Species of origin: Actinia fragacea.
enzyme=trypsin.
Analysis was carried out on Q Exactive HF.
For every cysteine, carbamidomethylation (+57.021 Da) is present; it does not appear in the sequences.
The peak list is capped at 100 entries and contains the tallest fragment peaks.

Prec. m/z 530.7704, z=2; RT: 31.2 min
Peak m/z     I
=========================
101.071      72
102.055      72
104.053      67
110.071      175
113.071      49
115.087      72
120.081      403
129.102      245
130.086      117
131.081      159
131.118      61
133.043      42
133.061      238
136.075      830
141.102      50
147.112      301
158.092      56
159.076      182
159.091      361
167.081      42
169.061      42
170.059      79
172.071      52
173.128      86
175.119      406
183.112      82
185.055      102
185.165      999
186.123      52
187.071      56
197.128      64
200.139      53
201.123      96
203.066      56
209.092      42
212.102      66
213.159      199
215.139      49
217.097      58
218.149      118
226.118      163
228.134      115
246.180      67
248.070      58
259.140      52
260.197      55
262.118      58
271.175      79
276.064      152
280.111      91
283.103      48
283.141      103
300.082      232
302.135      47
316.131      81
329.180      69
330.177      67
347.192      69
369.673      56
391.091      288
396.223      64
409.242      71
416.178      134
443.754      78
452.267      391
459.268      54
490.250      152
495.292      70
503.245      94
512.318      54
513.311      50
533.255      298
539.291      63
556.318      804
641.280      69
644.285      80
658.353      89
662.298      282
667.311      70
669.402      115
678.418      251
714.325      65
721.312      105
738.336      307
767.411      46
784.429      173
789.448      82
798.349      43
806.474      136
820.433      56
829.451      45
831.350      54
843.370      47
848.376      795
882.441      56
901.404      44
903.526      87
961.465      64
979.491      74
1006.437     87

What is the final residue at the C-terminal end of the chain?
Lysine, written K.

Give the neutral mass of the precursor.
1059.526 Da, i.e. (m/z − 1.00728) × 2.

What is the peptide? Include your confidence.
* VIWEGEEAK - 99%

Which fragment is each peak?
102.055 imm E, 129.102 y1-18, 130.086 y1-17, 147.112 y1, 159.091 imm W, 185.165 a2, 200.139 y2-18, 201.123 y2-17, 213.159 b2, 218.149 y2, 329.180 y3-18, 347.192 y3, 416.178 y7-17^2+, 533.255 y5, 644.285 y6-18, 662.298 y6, 831.350 y7-17, 848.376 y7, 961.465 y8

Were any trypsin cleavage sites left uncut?
Count: 0.

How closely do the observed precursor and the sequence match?
Theory gives m/z 530.7691; the error is then +2.4 ppm.

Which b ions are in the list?
b2.